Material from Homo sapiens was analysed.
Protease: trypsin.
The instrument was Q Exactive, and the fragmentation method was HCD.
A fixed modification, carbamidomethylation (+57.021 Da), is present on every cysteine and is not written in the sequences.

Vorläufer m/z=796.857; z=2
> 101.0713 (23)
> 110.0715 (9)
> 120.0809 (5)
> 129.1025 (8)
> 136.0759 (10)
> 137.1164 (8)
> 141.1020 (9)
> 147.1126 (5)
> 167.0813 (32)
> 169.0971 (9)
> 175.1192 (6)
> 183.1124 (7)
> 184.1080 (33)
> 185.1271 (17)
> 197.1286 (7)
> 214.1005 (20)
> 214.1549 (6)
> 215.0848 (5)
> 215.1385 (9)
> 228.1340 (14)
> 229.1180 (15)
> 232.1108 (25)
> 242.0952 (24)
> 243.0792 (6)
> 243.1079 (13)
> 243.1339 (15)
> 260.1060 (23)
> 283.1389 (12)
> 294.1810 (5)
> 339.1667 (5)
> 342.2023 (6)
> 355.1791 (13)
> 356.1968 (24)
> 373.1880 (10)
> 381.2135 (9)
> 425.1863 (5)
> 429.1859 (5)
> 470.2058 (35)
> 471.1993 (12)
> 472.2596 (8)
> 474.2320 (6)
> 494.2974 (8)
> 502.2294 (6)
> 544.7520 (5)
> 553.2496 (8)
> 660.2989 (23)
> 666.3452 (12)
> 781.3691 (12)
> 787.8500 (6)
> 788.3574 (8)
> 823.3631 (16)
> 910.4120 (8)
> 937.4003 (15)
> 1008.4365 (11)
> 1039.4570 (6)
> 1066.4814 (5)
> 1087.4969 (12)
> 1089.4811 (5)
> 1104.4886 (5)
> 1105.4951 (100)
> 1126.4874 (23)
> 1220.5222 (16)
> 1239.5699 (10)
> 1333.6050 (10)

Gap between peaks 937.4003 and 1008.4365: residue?
The spacing of 71.0362 matches alanine (A), whose residue mass is 71.0371.

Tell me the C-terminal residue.
R, that is, arginine.

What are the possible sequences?
QMLDPANYGTGMER[+10.0083] [99%]

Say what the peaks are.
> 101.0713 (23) a1
> 110.0715 (9) unassigned
> 120.0809 (5) unassigned
> 129.1025 (8) unassigned
> 136.0759 (10) imm. Y
> 137.1164 (8) unassigned
> 141.1020 (9) internal PA-CO
> 147.1126 (5) unassigned
> 167.0813 (32) unassigned
> 169.0971 (9) internal PA
> 175.1192 (6) unassigned
> 183.1124 (7) unassigned
> 184.1080 (33) unassigned
> 185.1271 (17) y1
> 197.1286 (7) unassigned
> 214.1005 (20) unassigned
> 214.1549 (6) unassigned
> 215.0848 (5) unassigned
> 215.1385 (9) unassigned
> 228.1340 (14) unassigned
> 229.1180 (15) internal LD
> 232.1108 (25) a2
> 242.0952 (24) b2-H2O
> 243.0792 (6) b2-NH3
> 243.1079 (13) unassigned
> 243.1339 (15) unassigned
> 260.1060 (23) b2
> 283.1389 (12) internal PAN
> 294.1810 (5) unassigned
> 339.1667 (5) unassigned
> 342.2023 (6) unassigned
> 355.1791 (13) b3-H2O
> 356.1968 (24) unassigned
> 373.1880 (10) b3
> 381.2135 (9) unassigned
> 425.1863 (5) unassigned
> 429.1859 (5) unassigned
> 470.2058 (35) b4-H2O
> 471.1993 (12) unassigned
> 472.2596 (8) unassigned
> 474.2320 (6) unassigned
> 494.2974 (8) unassigned
> 502.2294 (6) y4
> 544.7520 (5) unassigned
> 553.2496 (8) y10 2+
> 660.2989 (23) y6
> 666.3452 (12) unassigned
> 781.3691 (12) unassigned
> 787.8500 (6) precursor-H2O 2+
> 788.3574 (8) precursor-H2O 2+ isotope
> 823.3631 (16) y7
> 910.4120 (8) unassigned
> 937.4003 (15) y8
> 1008.4365 (11) y9
> 1039.4570 (6) unassigned
> 1066.4814 (5) unassigned
> 1087.4969 (12) unassigned
> 1089.4811 (5) unassigned
> 1104.4886 (5) unassigned
> 1105.4951 (100) y10
> 1126.4874 (23) unassigned
> 1220.5222 (16) y11
> 1239.5699 (10) unassigned
> 1333.6050 (10) y12

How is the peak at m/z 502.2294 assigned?
m/z: 502.2294 | Ion: y4 | Description: the last 4 residues (GMER), charge 1+

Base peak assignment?
The m/z 1105.4951 peak is y10, meaning the last 10 residues (PANYGTGMER), charge 1+.